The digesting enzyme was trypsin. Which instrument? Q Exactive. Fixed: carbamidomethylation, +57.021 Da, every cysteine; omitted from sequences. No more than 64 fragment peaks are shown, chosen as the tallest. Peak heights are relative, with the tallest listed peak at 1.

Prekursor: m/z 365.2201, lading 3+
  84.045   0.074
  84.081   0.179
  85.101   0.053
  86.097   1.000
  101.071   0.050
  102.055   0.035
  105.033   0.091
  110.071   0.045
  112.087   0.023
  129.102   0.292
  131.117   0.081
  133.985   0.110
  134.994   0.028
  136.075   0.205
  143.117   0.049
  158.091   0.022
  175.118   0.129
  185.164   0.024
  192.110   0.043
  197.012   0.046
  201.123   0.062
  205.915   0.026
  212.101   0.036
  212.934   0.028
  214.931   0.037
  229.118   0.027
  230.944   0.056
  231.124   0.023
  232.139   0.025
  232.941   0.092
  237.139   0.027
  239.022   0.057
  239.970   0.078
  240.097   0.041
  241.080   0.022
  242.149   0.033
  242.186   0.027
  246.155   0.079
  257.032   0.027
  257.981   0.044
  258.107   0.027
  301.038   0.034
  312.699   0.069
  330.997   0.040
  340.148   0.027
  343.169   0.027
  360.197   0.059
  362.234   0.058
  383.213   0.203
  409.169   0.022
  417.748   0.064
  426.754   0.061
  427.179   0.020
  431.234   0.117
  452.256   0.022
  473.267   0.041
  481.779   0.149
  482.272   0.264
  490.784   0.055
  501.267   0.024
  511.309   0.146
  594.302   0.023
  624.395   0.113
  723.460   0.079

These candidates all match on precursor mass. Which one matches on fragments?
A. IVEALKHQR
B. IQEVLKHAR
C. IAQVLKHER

Choice B, IQEVLKHAR. Matched b and y fragment ions: 2 for A, 12 for B and 2 for C.

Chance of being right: 0.99
Assignments: [(84.045, "imm. E-H2O"), (84.081, "imm. K-NH3"), (86.097, "imm. L/I"), (101.071, "imm. Q"), (102.055, "imm. E"), (110.071, "imm. H"), (112.087, "imm. R-NH3"), (158.091, "y1-NH3"), (175.118, "y1"), (192.110, "y3^2"), (201.123, "int EV-CO"), (229.118, "int EV"), (240.097, "int QE-H2O"), (242.149, "b2"), (242.186, "int LK"), (246.155, "y2"), (258.107, "int QE"), (312.699, "y5^2"), (362.234, "y6^2"), (383.213, "y3"), (417.748, "y7-H2O^2"), (426.754, "y7^2"), (481.779, "y8-H2O^2"), (482.272, "y8-NH3^2"), (490.784, "y8^2"), (511.309, "y4"), (624.395, "y5"), (723.460, "y6")]